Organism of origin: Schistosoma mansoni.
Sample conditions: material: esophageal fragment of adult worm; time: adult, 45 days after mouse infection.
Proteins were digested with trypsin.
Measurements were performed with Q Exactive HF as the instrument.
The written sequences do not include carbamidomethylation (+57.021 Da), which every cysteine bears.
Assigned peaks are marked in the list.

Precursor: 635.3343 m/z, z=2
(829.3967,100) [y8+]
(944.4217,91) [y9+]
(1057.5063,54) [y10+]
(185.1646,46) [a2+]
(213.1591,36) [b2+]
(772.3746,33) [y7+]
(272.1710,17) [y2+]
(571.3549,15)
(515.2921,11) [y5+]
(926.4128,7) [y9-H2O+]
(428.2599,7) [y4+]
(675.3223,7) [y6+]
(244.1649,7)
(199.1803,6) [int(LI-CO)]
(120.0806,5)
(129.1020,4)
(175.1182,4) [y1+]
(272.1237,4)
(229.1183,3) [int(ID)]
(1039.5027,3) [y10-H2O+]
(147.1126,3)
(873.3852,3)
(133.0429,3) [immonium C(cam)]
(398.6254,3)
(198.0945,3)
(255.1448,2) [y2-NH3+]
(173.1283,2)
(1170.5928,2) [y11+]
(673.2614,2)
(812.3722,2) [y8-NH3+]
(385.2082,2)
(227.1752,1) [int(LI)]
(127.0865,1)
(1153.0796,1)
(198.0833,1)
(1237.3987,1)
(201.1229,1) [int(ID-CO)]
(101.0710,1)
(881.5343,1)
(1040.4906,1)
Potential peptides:
  VLIDGPCSGVPR 99%
Calculated mass: 1268.6547 Da
Intensity explained: 88%
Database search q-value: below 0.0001
Protein: Large ribosomal subunit protein eL14 (Q15ER7)
Protein positions: 37-48
Protein's organism: Schistosoma mansoni
Observed mass: 1268.654 Da